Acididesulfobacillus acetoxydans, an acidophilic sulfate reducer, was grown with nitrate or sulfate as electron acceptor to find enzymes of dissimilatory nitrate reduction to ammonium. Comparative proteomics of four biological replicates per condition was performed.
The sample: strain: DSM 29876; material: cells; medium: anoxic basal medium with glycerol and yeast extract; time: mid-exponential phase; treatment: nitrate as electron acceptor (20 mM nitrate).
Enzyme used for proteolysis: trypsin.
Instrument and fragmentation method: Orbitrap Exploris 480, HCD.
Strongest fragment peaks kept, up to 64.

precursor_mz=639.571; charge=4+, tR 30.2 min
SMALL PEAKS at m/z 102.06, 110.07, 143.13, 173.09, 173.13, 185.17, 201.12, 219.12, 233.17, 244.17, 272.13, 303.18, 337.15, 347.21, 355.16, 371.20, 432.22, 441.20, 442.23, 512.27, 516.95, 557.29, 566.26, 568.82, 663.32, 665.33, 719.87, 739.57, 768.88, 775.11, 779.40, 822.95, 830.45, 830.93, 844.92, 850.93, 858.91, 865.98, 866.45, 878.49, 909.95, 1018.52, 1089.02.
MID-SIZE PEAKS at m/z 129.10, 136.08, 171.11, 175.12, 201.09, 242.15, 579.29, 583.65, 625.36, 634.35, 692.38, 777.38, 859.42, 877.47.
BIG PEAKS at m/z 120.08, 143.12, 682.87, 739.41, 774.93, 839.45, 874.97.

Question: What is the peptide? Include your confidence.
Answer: LVREDKEENPDIDYFLFEQR [confident]

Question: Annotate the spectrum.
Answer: E immonium (102.06) | F immonium (120.08) | Y immonium (136.08) | y_1+ (175.12) | a_2+ (185.17) | y_2+ (303.18) | y_3+ (432.22) | int PDID (441.20) | b_9++ (557.29) | y_4+ (579.29) | b_11++ (663.32) | y_5+ (692.38) | b_12++ (719.87) | b_13-NH3++ (768.88) | b_13++ (777.38) | y_6+ (839.45) | b_14++ (858.91)

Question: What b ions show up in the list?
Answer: b9, b11, b12, b13 and b14.